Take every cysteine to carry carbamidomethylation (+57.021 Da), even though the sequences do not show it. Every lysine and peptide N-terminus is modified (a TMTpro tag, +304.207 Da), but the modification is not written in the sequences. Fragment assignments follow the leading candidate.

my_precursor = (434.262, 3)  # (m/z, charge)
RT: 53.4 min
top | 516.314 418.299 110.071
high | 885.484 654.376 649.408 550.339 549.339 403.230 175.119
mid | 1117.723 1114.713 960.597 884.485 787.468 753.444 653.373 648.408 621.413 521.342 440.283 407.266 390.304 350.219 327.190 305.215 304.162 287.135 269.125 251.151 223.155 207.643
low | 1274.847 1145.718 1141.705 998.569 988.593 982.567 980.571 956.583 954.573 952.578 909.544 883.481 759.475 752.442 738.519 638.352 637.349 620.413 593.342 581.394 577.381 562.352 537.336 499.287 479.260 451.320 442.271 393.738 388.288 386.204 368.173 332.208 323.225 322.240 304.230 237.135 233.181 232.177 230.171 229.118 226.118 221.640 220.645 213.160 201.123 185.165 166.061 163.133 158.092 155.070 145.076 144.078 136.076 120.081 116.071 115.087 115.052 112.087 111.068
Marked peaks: y1+ at 175.119 | y2+ at 304.162 | y3+ at 403.230 | y4+ at 516.314 | y5+ at 653.373 | y5++ at 327.190 | y6+ at 752.442 | y7+ at 883.481 | b1+ at 418.299 | b2+ at 549.339 | b3+ at 648.408 | y1-NH3+ at 158.092 | y2-NH3+ at 287.135 | y3-NH3+ at 386.204 | y4-NH3+ at 499.287 | a1+ at 390.304 | a2+ at 521.342 | a3+ at 620.413 | LV-CO internal at 185.165 | VE-CO internal at 201.123 | LV internal at 213.160 | HL-CO internal at 223.155 | VE internal at 229.118 | VH internal at 237.135 | HL internal at 251.151 | VHL internal at 350.219 | MVH internal at 368.173 | HLVE internal at 479.260 | H immonium at 110.071 | R-NH3 immonium at 112.087 | cleaved tag at 305.215
Possible peptides:
1) LMVHLVER (almost certain)
Mods: only the fixed ones | Formula: C52[13C]7H102N14[15N]2O14S | Theoretical neutral mass: 1299.7658 Da | Explained intensity: 58% | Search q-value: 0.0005 | From protein: non-specific serine/threonine protein kinase (Stk25, A0A8I5ZQ80) | Organism: Rattus norvegicus | Stretches of unproven order: none

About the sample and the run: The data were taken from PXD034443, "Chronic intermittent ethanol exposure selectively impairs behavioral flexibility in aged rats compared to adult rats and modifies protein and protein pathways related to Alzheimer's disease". Taxonomy: Rattus norvegicus. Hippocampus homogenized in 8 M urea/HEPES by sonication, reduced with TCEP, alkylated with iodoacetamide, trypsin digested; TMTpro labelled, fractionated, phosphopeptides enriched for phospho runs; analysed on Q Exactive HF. Recorded for this sample: material: hippocampus; time: aged (70 weeks old at start); tmt mix: ethanol gavage and water gavage rats; fraction: 13. Digestion protease: trypsin. Acquired on Q Exactive HF.